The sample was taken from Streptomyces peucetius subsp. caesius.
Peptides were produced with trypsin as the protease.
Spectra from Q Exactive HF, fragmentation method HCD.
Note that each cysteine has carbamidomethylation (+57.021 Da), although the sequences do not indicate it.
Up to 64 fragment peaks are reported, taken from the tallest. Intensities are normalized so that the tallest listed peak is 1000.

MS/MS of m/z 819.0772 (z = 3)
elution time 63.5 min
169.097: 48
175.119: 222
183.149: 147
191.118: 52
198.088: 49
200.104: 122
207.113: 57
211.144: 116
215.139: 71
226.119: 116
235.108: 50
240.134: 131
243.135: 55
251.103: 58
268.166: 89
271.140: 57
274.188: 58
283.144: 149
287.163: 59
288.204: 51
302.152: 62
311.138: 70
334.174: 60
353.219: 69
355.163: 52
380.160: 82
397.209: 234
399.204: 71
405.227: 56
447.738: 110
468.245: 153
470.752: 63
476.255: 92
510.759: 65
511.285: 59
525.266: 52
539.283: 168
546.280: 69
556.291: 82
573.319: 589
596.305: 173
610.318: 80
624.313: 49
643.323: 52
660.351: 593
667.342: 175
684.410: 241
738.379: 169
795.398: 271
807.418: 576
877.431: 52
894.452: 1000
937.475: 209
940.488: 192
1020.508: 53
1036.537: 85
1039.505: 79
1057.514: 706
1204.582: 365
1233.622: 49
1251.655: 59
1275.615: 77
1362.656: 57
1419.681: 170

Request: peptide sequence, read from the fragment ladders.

With a charge of 3+, the precursor at m/z 819.0772 amounts to 2454.210 Da as a neutral molecule.

The y ladder begins at 19.018 (water plus a proton) and is read from the C-terminus:
y1 175.119: +156.101 = R
y2 274.188: +99.069 = V
y3 405.227: +131.039 = M
y5 573.319: +168.092 = a gap that may be A + P (this step gives no order)
y6 660.351: +87.032 = S
y7 807.418: +147.067 = F
y8 894.452: +87.034 = S
y9 1057.514: +163.062 = Y
y10 1204.582: +147.068 = F
y11 1275.615: +71.033 = A
y12 1362.656: +87.041 = S
y13 1419.681: +57.025 = G
What is left from the last y ion to MH+: 1035.54 = unidentified residues

b series from the N-terminal end, starting value H+ (1.007):
b? 240.134: +239.127 = unidentified residues
b? 353.219: +113.085 = L/I
b? 539.283: +186.064 = a gap that may be W, or A + D, or E + G (this step gives no order)
b? 610.318: +71.035 = A
b? 667.342: +57.024 = G
b? 738.379: +71.037 = A
b? 937.475: +199.096 = a gap that may be A + Q (this step gives no order)
b? 1036.537: +99.062 = V

Reading, N- to C-terminus: (239.127 Da)L(186.064 Da)AGA(199.096 Da)VGSAFYSFS(168.092 Da)MVR (unresolved stretches are given as masses). Read L as L or I.

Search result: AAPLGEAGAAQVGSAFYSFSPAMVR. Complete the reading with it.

AAP weighs 239.127, for the gap of 239.127.
GE weighs 186.064, for the gap of 186.064.
AQ weighs 199.096, for the gap of 199.096.
PA weighs 168.090, for the gap of 168.092.
Its calculated mass is 2454.200 Da, and the precursor gives 2454.210.

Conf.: 0.99
Peak assignments: 169.097 (internal-AP), 175.119 (y1), 183.149 (internal-PL-28), 200.104 (internal-AQ), 207.113 (internal-SF-28), 211.144 (internal-PL), 235.108 (internal-SF), 240.134 (b3), 251.103 (internal-YS), 268.166 (internal-PLG), 271.140 (internal-AAQ), 274.188 (y2), 283.144 (internal-FY-28), 287.163 (y5^2), 302.152 (internal-AMV), 311.138 (internal-FY), 353.219 (b4), 397.209 (internal-PLGE), 399.204 (internal-PAMV), 405.227 (y3), 468.245 (internal-PLGEA), 511.285 (a6), 525.266 (internal-PLGEAG), 539.283 (b6), 556.291 (y5-17), 573.319 (y5), 610.318 (b7), 643.323 (y6-17), 660.351 (y6), 667.342 (b8), 738.379 (b9), 795.398 (y24^3), 807.418 (y7), 877.431 (y8-17), 894.452 (y8), 937.475 (b11), 1036.537 (b12), 1039.505 (y9-18), 1057.514 (y9), 1204.582 (y10), 1233.622 (b15-18), 1275.615 (y11), 1362.656 (y12), 1419.681 (y13)